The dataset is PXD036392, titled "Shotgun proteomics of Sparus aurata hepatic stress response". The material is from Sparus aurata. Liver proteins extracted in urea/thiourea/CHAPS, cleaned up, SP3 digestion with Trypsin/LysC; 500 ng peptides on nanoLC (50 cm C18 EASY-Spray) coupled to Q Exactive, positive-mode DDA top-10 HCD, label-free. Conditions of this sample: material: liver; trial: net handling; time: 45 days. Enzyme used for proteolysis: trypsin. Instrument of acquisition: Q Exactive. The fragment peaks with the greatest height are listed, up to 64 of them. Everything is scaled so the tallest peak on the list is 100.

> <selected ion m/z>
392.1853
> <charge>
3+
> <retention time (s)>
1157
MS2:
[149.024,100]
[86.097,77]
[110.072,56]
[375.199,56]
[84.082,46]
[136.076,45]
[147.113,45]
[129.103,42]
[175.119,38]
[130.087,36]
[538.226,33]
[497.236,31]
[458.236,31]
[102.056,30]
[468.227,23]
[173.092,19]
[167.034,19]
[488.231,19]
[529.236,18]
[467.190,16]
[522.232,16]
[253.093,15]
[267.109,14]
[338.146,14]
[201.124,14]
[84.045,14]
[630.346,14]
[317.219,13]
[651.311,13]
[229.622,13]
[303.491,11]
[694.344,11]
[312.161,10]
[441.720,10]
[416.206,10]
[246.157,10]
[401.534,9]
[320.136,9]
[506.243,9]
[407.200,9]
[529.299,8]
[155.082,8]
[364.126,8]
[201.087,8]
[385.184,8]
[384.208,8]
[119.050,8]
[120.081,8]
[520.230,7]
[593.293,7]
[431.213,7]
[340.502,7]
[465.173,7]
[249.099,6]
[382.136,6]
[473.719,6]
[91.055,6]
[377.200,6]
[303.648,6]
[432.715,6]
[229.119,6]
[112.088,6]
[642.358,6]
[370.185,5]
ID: VEDHTM(+15.99)EGLK
Chance of being right: 99%
Close rivals: none found
Modified residues: oxidation on M6; Calculated monoisotopic mass: 1173.5336 Da; Precursor mass error: +0.4 ppm; Matched intensity: 42%; Cleavages seen: 6 of 9; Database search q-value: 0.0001; Observed mass: 1173.534 Da; Order not fixed by the main ion series: V1-E2, M6-E7, G8-L9
Annotation: y1 = 147.113 | y3 = 317.219 | y5 = 593.293 | y6 = 694.344 | y7^2+ = 416.206 | y8^2+ = 473.719 | b2 = 229.119 | y1-H2O = 129.103 | y1-NH3 = 130.087 | y5-CH4SO = 529.299 | y6-CH4SO = 630.346 | y7-CH4SO^2+ = 384.208 | y7-H2O^2+ = 407.200 | y8-CH4SO^2+ = 441.720 | y9-H2O^2+ = 529.236 | a2 = 201.124 | internal EDH-H2O = 364.126 | internal EDH = 382.136 | imm. E-H2O = 84.045 | imm. K-NH3 = 84.082 | imm. L/I = 86.097 | imm. E = 102.056 | imm. H = 110.072